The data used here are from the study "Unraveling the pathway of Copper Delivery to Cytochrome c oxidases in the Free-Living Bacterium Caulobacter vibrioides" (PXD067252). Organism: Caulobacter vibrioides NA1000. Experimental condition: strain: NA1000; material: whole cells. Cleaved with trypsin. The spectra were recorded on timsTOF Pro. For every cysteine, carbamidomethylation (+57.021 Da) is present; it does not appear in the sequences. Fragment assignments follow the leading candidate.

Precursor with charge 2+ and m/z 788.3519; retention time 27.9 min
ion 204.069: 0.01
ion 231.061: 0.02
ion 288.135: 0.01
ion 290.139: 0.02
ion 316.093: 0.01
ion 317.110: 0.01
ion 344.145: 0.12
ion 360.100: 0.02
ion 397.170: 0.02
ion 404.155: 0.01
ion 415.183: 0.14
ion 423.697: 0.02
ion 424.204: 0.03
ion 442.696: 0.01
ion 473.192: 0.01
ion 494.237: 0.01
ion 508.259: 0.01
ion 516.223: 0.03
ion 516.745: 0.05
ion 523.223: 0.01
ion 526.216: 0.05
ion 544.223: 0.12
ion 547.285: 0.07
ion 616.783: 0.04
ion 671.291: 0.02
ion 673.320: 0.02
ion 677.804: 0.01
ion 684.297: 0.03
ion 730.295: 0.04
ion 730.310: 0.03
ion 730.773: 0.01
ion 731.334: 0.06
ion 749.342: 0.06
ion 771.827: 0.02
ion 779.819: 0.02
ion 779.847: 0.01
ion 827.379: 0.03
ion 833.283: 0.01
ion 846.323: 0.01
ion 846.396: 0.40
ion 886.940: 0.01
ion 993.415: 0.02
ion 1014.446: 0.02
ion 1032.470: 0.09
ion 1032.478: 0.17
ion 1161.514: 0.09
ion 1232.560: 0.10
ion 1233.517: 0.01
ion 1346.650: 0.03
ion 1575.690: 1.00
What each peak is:
ion	m/z
precursor	1575.69
y7	846.40
y8	1032.48
b4	415.18
b5	544.22
b3	344.15
y10	1232.56
y9	1161.51
y4	547.29
y6-H2O	731.33
y6	749.34
y8++	516.75
b5-H2O	526.22
y10++	616.78
b6	730.31
y8-H2O	1014.45
b2	231.06
y7++	423.70
y11++	673.32
b4-H2O	397.17
precursor-NH3++	779.85
Putative IDs: {"DDLAEWPSDKEDR": "firm, 99%"}
Protein: Dual-specificity RNA methyltransferase RlmN (rlmN, B8GXM4) | Protein positions: 171-183 | Taxon: Caulobacter vibrioides